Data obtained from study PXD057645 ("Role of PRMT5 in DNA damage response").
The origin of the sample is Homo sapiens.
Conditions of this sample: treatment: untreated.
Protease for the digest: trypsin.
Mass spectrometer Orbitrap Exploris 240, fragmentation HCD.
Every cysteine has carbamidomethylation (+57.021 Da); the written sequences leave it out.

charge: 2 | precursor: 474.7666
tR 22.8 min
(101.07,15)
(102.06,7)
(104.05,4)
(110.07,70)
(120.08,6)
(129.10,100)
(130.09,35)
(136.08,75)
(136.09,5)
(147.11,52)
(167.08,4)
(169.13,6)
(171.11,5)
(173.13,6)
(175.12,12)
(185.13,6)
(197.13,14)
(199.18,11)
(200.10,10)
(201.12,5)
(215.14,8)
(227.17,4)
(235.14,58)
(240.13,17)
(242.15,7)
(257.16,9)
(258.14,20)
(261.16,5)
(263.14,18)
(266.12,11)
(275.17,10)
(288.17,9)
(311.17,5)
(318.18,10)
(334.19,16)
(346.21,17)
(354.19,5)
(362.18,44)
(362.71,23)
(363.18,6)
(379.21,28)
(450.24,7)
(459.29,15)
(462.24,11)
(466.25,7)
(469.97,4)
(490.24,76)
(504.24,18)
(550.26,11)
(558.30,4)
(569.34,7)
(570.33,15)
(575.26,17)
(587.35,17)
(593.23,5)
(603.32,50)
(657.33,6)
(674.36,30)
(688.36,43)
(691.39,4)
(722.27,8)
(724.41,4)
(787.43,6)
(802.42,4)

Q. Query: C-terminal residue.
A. Lysine, symbol K.

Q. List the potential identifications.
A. (pyro)-QIHQIAQK
Est. probability: 0.99
Other candidates: -

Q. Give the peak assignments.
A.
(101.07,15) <imm Q>
(102.06,7) <none>
(104.05,4) <none>
(110.07,70) <imm H>
(120.08,6) <none>
(129.10,100) <y(1)-H2O>
(130.09,35) <y(1)-NH3>
(136.08,75) <none>
(136.09,5) <none>
(147.11,52) <y(1)>
(167.08,4) <none>
(169.13,6) <none>
(171.11,5) <none>
(173.13,6) <none>
(175.12,12) <none>
(185.13,6) <internal IA>
(197.13,14) <a(2)>
(199.18,11) <none>
(200.10,10) <internal AQ>
(201.12,5) <none>
(215.14,8) <none>
(227.17,4) <none>
(235.14,58) <none>
(240.13,17) <none>
(242.15,7) <internal QI>
(257.16,9) <y(2)-H2O>
(258.14,20) <y(2)-NH3>
(261.16,5) <none>
(263.14,18) <none>
(266.12,11) <internal HQ>
(275.17,10) <y(2)>
(288.17,9) <none>
(311.17,5) <none>
(318.18,10) <none>
(334.19,16) <a(3)>
(346.21,17) <y(3)>
(354.19,5) <y(6)-NH3++>
(362.18,44) <b(3)>
(362.71,23) <y(6)++>
(363.18,6) <none>
(379.21,28) <internal IHQ>
(450.24,7) <internal HQIA>
(459.29,15) <y(4)>
(462.24,11) <a(4)>
(466.25,7) <precursor-NH3++>
(469.97,4) <none>
(490.24,76) <b(4)>
(504.24,18) <none>
(550.26,11) <none>
(558.30,4) <none>
(569.34,7) <none>
(570.33,15) <y(5)-NH3>
(575.26,17) <none>
(587.35,17) <y(5)>
(593.23,5) <none>
(603.32,50) <b(5)>
(657.33,6) <none>
(674.36,30) <b(6)>
(688.36,43) <none>
(691.39,4) <none>
(722.27,8) <none>
(724.41,4) <y(6)>
(787.43,6) <none>
(802.42,4) <b(7)>

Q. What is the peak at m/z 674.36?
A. The signal at m/z 674.36 is annotated b(6): the first 6 residues (QIHQIA), charge 1+.

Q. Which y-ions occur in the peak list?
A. y1, y2, y3, y4, y5 and y6.

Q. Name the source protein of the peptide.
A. NF-kappa-B-repressing factor (NKRF, O15226), residues 635 to 642.